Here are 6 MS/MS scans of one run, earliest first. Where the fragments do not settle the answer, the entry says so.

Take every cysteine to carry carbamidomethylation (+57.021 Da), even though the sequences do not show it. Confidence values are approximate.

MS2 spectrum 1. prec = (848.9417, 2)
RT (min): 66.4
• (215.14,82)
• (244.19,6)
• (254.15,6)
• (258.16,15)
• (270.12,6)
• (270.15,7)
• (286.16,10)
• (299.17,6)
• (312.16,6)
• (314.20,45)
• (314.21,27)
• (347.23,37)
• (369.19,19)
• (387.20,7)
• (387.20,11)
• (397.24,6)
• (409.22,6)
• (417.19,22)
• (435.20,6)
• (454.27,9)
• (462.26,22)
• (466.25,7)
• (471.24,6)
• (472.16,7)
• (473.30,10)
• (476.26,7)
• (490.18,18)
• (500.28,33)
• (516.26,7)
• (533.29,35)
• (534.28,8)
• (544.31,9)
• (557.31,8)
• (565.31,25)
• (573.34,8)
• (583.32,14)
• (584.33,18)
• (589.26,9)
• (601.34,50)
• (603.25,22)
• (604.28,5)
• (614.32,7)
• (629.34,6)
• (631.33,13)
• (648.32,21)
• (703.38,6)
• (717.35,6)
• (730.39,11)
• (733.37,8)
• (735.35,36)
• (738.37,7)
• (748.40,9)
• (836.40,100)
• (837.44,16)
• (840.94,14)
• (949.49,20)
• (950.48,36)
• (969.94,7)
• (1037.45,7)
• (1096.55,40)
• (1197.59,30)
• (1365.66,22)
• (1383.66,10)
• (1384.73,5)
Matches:
1. TLVWTFVNSDADLSK via the M+1 peak (95%)
Fragment annotation:
• (215.14,82) <?>
• (244.19,6) <?>
• (254.15,6) <?>
• (258.16,15) <?>
• (270.12,6) <?>
• (270.15,7) <?>
• (286.16,10) <?>
• (299.17,6) <?>
• (312.16,6) <?>
• (314.20,45) <b_3>
• (314.21,27) <?>
• (347.23,37) <y_3>
• (369.19,19) <?>
• (387.20,7) <?>
• (387.20,11) <?>
• (397.24,6) <?>
• (409.22,6) <?>
• (417.19,22) <WTF-H2O internal>
• (435.20,6) <WTF internal>
• (454.27,9) <?>
• (462.26,22) <y_4>
• (466.25,7) <?>
• (471.24,6) <?>
• (472.16,7) <?>
• (473.30,10) <?>
• (476.26,7) <?>
• (490.18,18) <?>
• (500.28,33) <b_4>
• (516.26,7) <?>
• (533.29,35) <y_5>
• (534.28,8) <?>
• (544.31,9) <?>
• (557.31,8) <?>
• (565.31,25) <?>
• (573.34,8) <a_5>
• (583.32,14) <b_5-H2O>
• (584.33,18) <b_5-H2O isotope>
• (589.26,9) <?>
• (601.34,50) <b_5>
• (603.25,22) <?>
• (604.28,5) <?>
• (614.32,7) <?>
• (629.34,6) <?>
• (631.33,13) <?>
• (648.32,21) <y_6>
• (703.38,6) <?>
• (717.35,6) <?>
• (730.39,11) <b_6-H2O>
• (733.37,8) <?>
• (735.35,36) <y_7>
• (738.37,7) <?>
• (748.40,9) <b_6>
• (836.40,100) <?>
• (837.44,16) <?>
• (840.94,14) <?>
• (949.49,20) <?>
• (950.48,36) <?>
• (969.94,7) <?>
• (1037.45,7) <?>
• (1096.55,40) <?>
• (1197.59,30) <?>
• (1365.66,22) <?>
• (1383.66,10) <?>
• (1384.73,5) <?>

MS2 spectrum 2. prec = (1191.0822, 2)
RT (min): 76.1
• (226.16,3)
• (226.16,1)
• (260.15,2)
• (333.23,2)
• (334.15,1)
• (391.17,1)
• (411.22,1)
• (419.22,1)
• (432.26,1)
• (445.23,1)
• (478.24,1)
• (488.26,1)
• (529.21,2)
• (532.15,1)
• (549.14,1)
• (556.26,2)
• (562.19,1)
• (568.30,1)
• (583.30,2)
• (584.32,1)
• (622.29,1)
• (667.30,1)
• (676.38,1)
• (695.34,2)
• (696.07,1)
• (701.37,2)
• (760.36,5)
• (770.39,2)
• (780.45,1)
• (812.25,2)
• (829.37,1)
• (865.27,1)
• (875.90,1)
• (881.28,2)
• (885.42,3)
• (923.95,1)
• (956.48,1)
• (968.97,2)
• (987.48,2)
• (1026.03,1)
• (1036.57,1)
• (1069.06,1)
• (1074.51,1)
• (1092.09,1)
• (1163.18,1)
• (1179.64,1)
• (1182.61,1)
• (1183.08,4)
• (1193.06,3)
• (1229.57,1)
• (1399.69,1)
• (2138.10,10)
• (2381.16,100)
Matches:
1. DEPKPQLEQLTDAFWSYVSK (75%)
Fragment annotation:
• (226.16,3) <?>
• (226.16,1) <?>
• (260.15,2) <?>
• (333.23,2) <?>
• (334.15,1) <?>
• (391.17,1) <?>
• (411.22,1) <?>
• (419.22,1) <?>
• (432.26,1) <?>
• (445.23,1) <?>
• (478.24,1) <?>
• (488.26,1) <?>
• (529.21,2) <?>
• (532.15,1) <?>
• (549.14,1) <?>
• (556.26,2) <?>
• (562.19,1) <?>
• (568.30,1) <?>
• (583.30,2) <y_5>
• (584.32,1) <?>
• (622.29,1) <?>
• (667.30,1) <?>
• (676.38,1) <?>
• (695.34,2) <b_6>
• (696.07,1) <?>
• (701.37,2) <?>
• (760.36,5) <?>
• (770.39,2) <?>
• (780.45,1) <?>
• (812.25,2) <?>
• (829.37,1) <?>
• (865.27,1) <?>
• (875.90,1) <?>
• (881.28,2) <?>
• (885.42,3) <?>
• (923.95,1) <?>
• (956.48,1) <y_16++>
• (968.97,2) <?>
• (987.48,2) <y_8>
• (1026.03,1) <?>
• (1036.57,1) <?>
• (1069.06,1) <y_18++>
• (1074.51,1) <b_18++>
• (1092.09,1) <?>
• (1163.18,1) <?>
• (1179.64,1) <?>
• (1182.61,1) <?>
• (1183.08,4) <?>
• (1193.06,3) <?>
• (1229.57,1) <?>
• (1399.69,1) <?>
• (2138.10,10) <?>
• (2381.16,100) <precursor>

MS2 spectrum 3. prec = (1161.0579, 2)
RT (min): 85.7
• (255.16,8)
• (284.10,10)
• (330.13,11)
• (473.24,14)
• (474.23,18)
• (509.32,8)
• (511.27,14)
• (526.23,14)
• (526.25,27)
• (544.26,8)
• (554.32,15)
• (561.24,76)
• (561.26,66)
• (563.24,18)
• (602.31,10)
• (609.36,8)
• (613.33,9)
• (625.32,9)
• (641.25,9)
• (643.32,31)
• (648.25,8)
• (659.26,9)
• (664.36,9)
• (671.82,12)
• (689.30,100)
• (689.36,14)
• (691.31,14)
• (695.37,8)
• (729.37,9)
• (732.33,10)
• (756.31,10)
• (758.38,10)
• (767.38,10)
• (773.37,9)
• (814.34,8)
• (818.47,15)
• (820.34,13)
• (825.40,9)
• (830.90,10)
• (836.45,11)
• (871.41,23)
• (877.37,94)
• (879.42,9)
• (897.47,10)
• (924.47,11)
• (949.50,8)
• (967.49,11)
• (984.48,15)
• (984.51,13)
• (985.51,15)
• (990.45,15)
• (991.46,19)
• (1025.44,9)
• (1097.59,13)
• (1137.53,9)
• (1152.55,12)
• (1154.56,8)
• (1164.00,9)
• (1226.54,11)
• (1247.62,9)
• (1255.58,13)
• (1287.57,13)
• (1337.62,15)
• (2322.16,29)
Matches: no confident match

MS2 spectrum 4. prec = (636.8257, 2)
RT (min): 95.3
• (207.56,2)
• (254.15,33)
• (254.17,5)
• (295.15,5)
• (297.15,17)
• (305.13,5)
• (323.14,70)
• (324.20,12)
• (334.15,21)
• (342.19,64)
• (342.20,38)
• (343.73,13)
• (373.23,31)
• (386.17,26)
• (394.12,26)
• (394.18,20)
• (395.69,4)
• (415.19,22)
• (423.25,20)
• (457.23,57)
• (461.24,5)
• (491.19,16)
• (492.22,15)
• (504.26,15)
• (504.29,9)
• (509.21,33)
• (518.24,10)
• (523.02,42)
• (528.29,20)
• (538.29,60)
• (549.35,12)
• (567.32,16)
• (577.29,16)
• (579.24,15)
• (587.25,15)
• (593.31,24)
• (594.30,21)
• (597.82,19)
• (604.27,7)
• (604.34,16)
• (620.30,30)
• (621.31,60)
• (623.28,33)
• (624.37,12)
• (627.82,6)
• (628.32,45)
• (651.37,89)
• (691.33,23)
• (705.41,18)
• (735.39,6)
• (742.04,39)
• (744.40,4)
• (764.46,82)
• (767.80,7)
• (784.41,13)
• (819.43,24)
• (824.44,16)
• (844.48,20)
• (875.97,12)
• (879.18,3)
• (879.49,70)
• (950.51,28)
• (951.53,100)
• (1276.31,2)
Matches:
1. (+27.99)-FFADLLDYIK (65%)
Fragment annotation:
• (207.56,2) <?>
• (254.15,33) <?>
• (254.17,5) <?>
• (295.15,5) <a_2>
• (297.15,17) <?>
• (305.13,5) <b_2-H2O>
• (323.14,70) <b_2>
• (324.20,12) <?>
• (334.15,21) <?>
• (342.19,64) <?>
• (342.20,38) <DLL internal>
• (343.73,13) <?>
• (373.23,31) <?>
• (386.17,26) <?>
• (394.12,26) <?>
• (394.18,20) <b_3>
• (395.69,4) <?>
• (415.19,22) <?>
• (423.25,20) <?>
• (457.23,57) <DLLD internal>
• (461.24,5) <?>
• (491.19,16) <b_4-H2O>
• (492.22,15) <?>
• (504.26,15) <?>
• (504.29,9) <?>
• (509.21,33) <b_4>
• (518.24,10) <?>
• (523.02,42) <?>
• (528.29,20) <?>
• (538.29,60) <y_4>
• (549.35,12) <?>
• (567.32,16) <?>
• (577.29,16) <?>
• (579.24,15) <?>
• (587.25,15) <?>
• (593.31,24) <?>
• (594.30,21) <?>
• (597.82,19) <?>
• (604.27,7) <b_5-H2O>
• (604.34,16) <?>
• (620.30,30) <?>
• (621.31,60) <?>
• (623.28,33) <?>
• (624.37,12) <?>
• (627.82,6) <precursor-H2O++>
• (628.32,45) <precursor-NH3++>
• (651.37,89) <y_5>
• (691.33,23) <?>
• (705.41,18) <?>
• (735.39,6) <b_6>
• (742.04,39) <?>
• (744.40,4) <?>
• (764.46,82) <y_6>
• (767.80,7) <?>
• (784.41,13) <?>
• (819.43,24) <?>
• (824.44,16) <?>
• (844.48,20) <?>
• (875.97,12) <?>
• (879.18,3) <?>
• (879.49,70) <y_7>
• (950.51,28) <y_8>
• (951.53,100) <?>
• (1276.31,2) <?>

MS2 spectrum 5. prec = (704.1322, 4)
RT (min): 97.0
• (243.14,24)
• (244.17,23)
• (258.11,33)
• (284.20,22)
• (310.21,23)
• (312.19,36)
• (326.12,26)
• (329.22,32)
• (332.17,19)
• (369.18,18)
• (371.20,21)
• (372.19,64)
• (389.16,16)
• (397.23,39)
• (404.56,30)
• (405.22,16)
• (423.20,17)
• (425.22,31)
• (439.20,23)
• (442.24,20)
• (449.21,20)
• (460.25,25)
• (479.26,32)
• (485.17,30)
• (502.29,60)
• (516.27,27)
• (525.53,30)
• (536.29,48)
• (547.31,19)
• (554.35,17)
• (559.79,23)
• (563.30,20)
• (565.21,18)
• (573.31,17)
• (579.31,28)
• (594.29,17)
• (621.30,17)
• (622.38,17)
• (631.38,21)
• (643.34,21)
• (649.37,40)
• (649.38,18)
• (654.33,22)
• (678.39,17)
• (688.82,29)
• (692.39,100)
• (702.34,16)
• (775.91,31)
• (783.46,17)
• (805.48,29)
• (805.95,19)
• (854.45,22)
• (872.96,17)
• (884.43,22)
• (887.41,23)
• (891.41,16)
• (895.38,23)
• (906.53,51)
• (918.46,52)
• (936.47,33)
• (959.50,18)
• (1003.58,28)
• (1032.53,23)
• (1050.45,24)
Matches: not identified

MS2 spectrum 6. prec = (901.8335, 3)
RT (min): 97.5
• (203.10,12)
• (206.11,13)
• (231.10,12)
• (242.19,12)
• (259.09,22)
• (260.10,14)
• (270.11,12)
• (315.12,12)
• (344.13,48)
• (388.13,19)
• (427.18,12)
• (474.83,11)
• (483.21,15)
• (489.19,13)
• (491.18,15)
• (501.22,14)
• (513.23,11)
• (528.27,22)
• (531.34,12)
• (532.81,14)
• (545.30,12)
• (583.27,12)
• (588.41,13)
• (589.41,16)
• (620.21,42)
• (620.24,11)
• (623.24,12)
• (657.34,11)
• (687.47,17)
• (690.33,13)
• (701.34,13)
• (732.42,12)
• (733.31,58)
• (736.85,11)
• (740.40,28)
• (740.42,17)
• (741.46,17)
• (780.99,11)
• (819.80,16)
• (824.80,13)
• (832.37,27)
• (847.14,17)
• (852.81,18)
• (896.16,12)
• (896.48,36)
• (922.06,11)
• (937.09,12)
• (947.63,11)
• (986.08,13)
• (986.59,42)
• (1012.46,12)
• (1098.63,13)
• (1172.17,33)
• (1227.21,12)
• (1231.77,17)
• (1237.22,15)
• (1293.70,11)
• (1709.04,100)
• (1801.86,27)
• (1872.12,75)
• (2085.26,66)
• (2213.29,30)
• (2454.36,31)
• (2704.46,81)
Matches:
1. MSE(+14.02)EELVYNIHLAVNFLVSLLKK (80%)
2. MSEE(+14.02)ELVYNIHLAVNFLVSLLKK (5%)
The site of the modification is ambiguous.
Fragment annotation for the first candidate:
• (203.10,12) <?>
• (206.11,13) <?>
• (231.10,12) <?>
• (242.19,12) <?>
• (259.09,22) <?>
• (260.10,14) <?>
• (270.11,12) <?>
• (315.12,12) <?>
• (344.13,48) <b_3-H2O>
• (388.13,19) <?>
• (427.18,12) <?>
• (474.83,11) <?>
• (483.21,15) <?>
• (489.19,13) <?>
• (491.18,15) <b_4>
• (501.22,14) <?>
• (513.23,11) <?>
• (528.27,22) <?>
• (531.34,12) <y_9++>
• (532.81,14) <?>
• (545.30,12) <?>
• (583.27,12) <?>
• (588.41,13) <y_5>
• (589.41,16) <?>
• (620.21,42) <b_5>
• (620.24,11) <?>
• (623.24,12) <?>
• (657.34,11) <?>
• (687.47,17) <y_6>
• (690.33,13) <?>
• (701.34,13) <?>
• (732.42,12) <?>
• (733.31,58) <b_6>
• (736.85,11) <b_12++>
• (740.40,28) <?>
• (740.42,17) <?>
• (741.46,17) <y_13++>
• (780.99,11) <?>
• (819.80,16) <?>
• (824.80,13) <?>
• (832.37,27) <b_7>
• (847.14,17) <?>
• (852.81,18) <?>
• (896.16,12) <precursor-NH3+++>
• (896.48,36) <?>
• (922.06,11) <?>
• (937.09,12) <?>
• (947.63,11) <y_8>
• (986.08,13) <y_17++>
• (986.59,42) <?>
• (1012.46,12) <?>
• (1098.63,13) <y_19-NH3++>
• (1172.17,33) <?>
• (1227.21,12) <?>
• (1231.77,17) <y_11>
• (1237.22,15) <?>
• (1293.70,11) <?>
• (1709.04,100) <y_15>
• (1801.86,27) <?>
• (1872.12,75) <y_16>
• (2085.26,66) <?>
• (2213.29,30) <y_19>
• (2454.36,31) <?>
• (2704.46,81) <?>

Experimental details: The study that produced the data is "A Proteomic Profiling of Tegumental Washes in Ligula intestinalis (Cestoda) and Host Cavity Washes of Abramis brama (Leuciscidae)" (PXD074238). Recorded for this sample: extract: PBS wash with protease inhibitors. Proteins were subjected to digestion with trypsin. The experiment used timsTOF Pro as its mass spectrometer.